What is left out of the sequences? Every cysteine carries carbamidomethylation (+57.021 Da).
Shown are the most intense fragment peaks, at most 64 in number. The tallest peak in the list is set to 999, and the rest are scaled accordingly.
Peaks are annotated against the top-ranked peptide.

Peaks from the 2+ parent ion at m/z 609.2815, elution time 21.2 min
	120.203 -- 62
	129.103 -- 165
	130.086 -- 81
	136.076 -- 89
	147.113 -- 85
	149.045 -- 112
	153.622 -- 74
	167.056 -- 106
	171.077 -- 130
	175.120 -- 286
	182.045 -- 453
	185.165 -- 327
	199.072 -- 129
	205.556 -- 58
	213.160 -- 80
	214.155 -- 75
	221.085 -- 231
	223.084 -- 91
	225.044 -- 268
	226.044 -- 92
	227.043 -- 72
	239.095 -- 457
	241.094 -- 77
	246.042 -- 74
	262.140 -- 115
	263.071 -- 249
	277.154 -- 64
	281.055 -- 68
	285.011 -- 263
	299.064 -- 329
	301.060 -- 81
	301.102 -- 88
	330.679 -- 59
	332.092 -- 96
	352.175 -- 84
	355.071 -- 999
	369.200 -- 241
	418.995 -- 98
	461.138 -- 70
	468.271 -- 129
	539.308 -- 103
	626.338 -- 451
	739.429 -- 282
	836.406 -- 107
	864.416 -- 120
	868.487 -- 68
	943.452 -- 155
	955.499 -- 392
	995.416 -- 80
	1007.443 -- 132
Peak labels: 175.120 = y1, 199.072 = b2-CH4SO, 263.071 = b2, 332.092 = b3-H2O, 352.175 = y3-NH3, 369.200 = y3, 461.138 = b4-H2O, 468.271 = y4, 539.308 = y5, 626.338 = y6, 739.429 = y7, 955.499 = y9
Putative peptide: DM(+15.99)SEISAVGHR (confidence 99%)
Monoisotopic mass: 1216.5506 Da; Precursor mass error: -1.8 ppm; Matched intensity: 29%; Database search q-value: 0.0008; Neutral mass: 1216.548 Da; Residues the ladder does not order: D1-M2, S3-E4, G9-H10

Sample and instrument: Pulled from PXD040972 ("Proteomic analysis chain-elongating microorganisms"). Peptides were generated by digestion with trypsin. Instrument and fragmentation method: Q Exactive, HCD.